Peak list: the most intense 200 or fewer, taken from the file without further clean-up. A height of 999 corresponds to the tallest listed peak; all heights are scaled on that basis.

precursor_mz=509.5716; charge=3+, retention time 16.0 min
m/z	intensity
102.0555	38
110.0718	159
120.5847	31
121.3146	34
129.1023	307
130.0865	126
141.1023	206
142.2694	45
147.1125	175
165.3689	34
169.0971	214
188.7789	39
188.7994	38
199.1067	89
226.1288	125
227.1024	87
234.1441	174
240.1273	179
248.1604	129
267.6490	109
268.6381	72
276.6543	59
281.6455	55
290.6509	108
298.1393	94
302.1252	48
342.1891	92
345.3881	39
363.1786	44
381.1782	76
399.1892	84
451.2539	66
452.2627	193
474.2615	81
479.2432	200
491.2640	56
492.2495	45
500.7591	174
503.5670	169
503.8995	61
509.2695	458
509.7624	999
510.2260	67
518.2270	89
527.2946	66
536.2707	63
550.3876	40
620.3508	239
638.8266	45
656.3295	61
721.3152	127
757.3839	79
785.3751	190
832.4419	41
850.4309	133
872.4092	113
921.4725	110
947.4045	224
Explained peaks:
y1+ +K: 147.1125
y2+ +T: 248.1604
y4+ +PE: 474.2615
y6+ +SC(cam): 721.3152
y8+ +PE: 947.4045
b3+ +RAN: 342.1891
b4+ +H: 479.2432
b4++: 240.1273
b5++ +T: 290.6509
y1-H2O+: 129.1023
y1-NH3+: 130.0865
b5-H2O++: 281.6455
b9-H2O++: 518.2270
a4+: 451.2539
precursor-H2O+++: 503.5670
imm. E: 102.0555
imm. H: 110.0718
precursor-H2O+++ isotope: 503.8995
Top candidate: RANHTPESC(cam)PETK (secure)
Modified residues: carbamidomethylation on C9; Calculated monoisotopic mass: 1525.6943 Da; Mass error: -0.9 ppm; Bonds covered: 7 of 12; Protein: Titin (Ttn, A2ASS6); Measured neutral mass: 1525.693 Da

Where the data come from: The sample was taken from Mus musculus. Digested with trypsin.